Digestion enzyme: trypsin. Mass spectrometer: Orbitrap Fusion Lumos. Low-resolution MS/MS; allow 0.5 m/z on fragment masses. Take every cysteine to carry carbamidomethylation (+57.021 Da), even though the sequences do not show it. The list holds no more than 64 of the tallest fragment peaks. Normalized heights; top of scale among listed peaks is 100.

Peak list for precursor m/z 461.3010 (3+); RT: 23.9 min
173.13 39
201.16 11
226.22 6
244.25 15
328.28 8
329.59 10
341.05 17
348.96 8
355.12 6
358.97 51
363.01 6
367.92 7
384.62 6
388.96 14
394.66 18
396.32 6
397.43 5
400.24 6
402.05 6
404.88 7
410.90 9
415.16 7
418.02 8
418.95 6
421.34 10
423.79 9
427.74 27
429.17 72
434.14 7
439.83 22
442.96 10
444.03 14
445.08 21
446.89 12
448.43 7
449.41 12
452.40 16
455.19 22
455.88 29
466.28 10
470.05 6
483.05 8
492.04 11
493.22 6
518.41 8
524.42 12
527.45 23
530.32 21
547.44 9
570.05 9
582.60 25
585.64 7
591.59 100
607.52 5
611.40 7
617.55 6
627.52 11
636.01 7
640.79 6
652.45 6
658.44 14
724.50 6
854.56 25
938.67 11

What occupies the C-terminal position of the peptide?
K, lysine.

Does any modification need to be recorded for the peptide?
No, nothing to report.

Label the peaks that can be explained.
mz,ion
591.59,y11^2
173.13,a2
427.74,y8^2 or y12^3
854.56,y8
527.45,y10^2
530.32,y5
244.25,y2
658.44,y6
492.04,y9^2
201.16,b2
329.59,y6^2
570.05,b11^2
724.50,b7
226.22,y2-H2O
400.24,b4
363.01,b7^2

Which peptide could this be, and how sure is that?
TVKAKPVKASKPK (prob. 99%)

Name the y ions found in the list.
y2, y5, y6, y8, y9, y10 and y11.

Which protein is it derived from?
Histone H1.0 (H1-0, A0A6J0T411), residues 160 to 172.

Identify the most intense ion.
It is y11^2 at m/z 591.59: the last 11 residues (KAKPVKASKPK), charge 2+.

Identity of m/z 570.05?
m/z 570.05 is assigned as b11^2, that is, the first 11 residues (TVKAKPVKASK), charge 2+.